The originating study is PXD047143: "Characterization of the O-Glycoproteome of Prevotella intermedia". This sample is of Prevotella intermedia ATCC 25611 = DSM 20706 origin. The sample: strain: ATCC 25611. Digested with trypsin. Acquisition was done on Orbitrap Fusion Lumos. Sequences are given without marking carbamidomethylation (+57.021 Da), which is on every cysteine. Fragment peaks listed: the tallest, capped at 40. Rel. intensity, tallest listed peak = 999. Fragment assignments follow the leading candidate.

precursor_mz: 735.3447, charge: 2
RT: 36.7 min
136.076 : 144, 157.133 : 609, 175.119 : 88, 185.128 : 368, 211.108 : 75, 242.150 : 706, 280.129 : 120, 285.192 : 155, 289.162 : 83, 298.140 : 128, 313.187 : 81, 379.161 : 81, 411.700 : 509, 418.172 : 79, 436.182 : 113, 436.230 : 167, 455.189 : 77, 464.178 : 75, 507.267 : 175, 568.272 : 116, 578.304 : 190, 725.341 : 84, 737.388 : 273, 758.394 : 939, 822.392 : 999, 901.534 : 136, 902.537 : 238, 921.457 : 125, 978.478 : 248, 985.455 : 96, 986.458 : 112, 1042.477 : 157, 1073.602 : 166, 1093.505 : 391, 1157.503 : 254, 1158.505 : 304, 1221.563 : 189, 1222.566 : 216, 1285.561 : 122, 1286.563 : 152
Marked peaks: 175.119 = y1, 289.162 = y2, 436.230 = y3, 507.267 = y4, 578.304 = y5, 725.341 = y6, 822.392 = y7, 411.700 = y7(2+), 985.455 = y8, 1042.477 = y9, 1157.503 = y10, 1285.561 = y12, 185.128 = b2, 242.150 = b3, 313.187 = b4, 758.394 = y7-CH4SO, 921.457 = y8-CH4SO, 978.478 = y9-CH4SO, 1093.505 = y10-CH4SO, 1221.563 = y12-CH4SO, 157.133 = a2, 285.192 = a4, 136.076 = imm. Y, 986.458 = y8 M+1, 1158.505 = y10 M+1, 1222.566 = y12-CH4SO M+1, 1286.563 = y12 M+1
Proposed sequence: ALGAN[Deamidated]GYPM[Oxidation]AAFNR
Estimated confidence: 99%
Formula: C64H96N18O20S
Calculated monoisotopic mass: 1468.6769 Da
Mass error: -1.4 ppm
Bonds covered: 12 of 13
Neutral mass: 1468.675 Da
Order not shown by the fragments: A1-L2